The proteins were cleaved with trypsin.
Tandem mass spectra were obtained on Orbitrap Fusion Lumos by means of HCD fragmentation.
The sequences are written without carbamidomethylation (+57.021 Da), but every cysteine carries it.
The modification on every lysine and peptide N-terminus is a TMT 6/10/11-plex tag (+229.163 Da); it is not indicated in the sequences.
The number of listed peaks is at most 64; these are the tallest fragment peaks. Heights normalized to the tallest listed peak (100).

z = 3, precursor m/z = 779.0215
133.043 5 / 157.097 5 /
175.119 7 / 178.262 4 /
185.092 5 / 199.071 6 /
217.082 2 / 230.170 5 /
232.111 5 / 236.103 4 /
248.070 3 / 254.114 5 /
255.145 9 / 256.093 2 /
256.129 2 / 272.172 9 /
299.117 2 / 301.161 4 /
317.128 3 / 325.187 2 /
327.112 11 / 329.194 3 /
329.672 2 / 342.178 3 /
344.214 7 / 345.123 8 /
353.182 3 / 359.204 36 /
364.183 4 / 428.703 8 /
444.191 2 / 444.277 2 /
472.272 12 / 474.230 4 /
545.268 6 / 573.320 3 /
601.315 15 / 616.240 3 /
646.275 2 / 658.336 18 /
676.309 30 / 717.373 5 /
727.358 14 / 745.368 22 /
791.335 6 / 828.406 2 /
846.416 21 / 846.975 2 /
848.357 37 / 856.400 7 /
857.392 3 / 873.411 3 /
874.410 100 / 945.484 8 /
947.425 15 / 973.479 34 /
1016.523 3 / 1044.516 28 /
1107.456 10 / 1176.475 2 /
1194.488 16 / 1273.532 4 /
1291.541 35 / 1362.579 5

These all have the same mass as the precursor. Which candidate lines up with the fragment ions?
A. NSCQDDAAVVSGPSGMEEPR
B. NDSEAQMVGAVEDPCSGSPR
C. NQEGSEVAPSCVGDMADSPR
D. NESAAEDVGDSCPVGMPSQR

C
How many b and y ions match? 3 for A, 5 for B, 22 for C and 2 for D.

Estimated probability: 99%
What each peak is:
| m/z | ion |
|---|---|
| 133.04 | imm. C(cam) |
| 157.10 | internal-VG |
| 175.12 | y(1) |
| 185.09 | internal-PS |
| 199.07 | internal-SE-H2O |
| 217.08 | internal-SE |
| 230.17 | whole tag |
| 248.07 | internal-SC |
| 255.15 | y(2)-NH3 |
| 256.13 | internal-APS |
| 272.17 | y(2) |
| 317.13 | internal-CVG |
| 327.11 | internal-PSC-H2O |
| 342.18 | y(3)-NH3 |
| 344.21 | b(1) |
| 345.12 | internal-PSC |
| 359.20 | y(3) |
| 444.19 | internal-PSCV |
| 444.28 | a(2) |
| 472.27 | b(2) |
| 474.23 | y(4) |
| 545.27 | y(5) |
| 573.32 | a(3) |
| 601.32 | b(3) |
| 616.24 | internal-PSCVGD |
| 646.28 | y(12)++ |
| 658.34 | b(4) |
| 676.31 | y(6) |
| 717.37 | a(5) |
| 727.36 | b(5)-H2O |
| 745.37 | b(5) |
| 791.34 | y(7) |
| 846.42 | a(6) |
| 848.36 | y(8) |
| 856.40 | b(6)-H2O |
| 857.39 | b(6)-NH3 |
| 874.41 | b(6) |
| 945.48 | a(7) |
| 947.43 | y(9) |
| 973.48 | b(7) |
| 1016.52 | a(8) |
| 1044.52 | b(8) |
| 1107.46 | y(10) |
| 1176.48 | y(11)-H2O |
| 1194.49 | y(11) |
| 1273.53 | y(12)-H2O |
| 1291.54 | y(12) |
| 1362.58 | y(13) |